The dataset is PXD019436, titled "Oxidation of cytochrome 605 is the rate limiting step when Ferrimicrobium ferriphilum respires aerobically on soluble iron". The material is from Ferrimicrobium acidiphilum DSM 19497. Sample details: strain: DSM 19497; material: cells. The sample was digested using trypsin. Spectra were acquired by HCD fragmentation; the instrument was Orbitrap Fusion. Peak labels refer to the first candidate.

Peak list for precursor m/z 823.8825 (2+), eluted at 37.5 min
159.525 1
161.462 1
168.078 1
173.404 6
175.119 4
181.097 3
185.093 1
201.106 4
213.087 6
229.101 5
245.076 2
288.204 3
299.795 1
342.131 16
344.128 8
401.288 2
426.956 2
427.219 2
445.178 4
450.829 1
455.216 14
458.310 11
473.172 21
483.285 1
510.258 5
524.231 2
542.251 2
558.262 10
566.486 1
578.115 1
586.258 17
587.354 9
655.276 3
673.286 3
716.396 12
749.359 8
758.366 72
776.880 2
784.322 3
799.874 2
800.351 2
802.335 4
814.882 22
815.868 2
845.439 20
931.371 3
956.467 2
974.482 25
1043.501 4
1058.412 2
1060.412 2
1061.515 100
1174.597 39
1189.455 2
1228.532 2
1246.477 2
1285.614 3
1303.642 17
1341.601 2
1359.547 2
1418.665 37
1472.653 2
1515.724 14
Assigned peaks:
- y1+ +R, 175.119
- y2+ +L, 288.204
- y3+ +L, 401.288
- y4+ +G, 458.310
- y5+ +E, 587.354
- y6+ +E, 716.396
- y7+ +E, 845.439
- y8+ +E, 974.482
- y9+ +S, 1061.515
- y10+ +L, 1174.597
- y11+ +E, 1303.642
- y12+ +D, 1418.665
- y13+ +P, 1515.724
- y13++, 758.366
- b2+ +MP, 229.101
- b3+ +D, 344.128
- b4+ +E, 473.172
- b5+ +L, 586.258
- b6+ +S, 673.286
- b7+ +E, 802.335
- b8+ +E, 931.371
- b9+ +E, 1060.412
- b10+ +E, 1189.455
- b11+ +G, 1246.477
- b13+ +LL, 1472.653
- y8-H2O+, 956.467
- y9-H2O+, 1043.501
- y13-H2O++, 749.359
- b6-H2O+, 655.276
- b7-H2O+, 784.322
- a2+, 201.106
- a4+, 445.178
- a5+, 558.262
- precursor-H2O++, 814.882
- internal PD-CO, 185.093
- internal PD, 213.087
- internal DE, 245.076
- internal PDE, 342.131
- internal PDEL, 455.216
- internal PDELS, 542.251
First choice: MPDELSEEEEGLLR
Confidence: 99%
PTMs: none | Elemental formula: C68H111N17O28S | Monoisotopic mass: 1645.7505 Da | Intensity explained: 92% | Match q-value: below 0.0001 | Observed mass: 1645.750 Da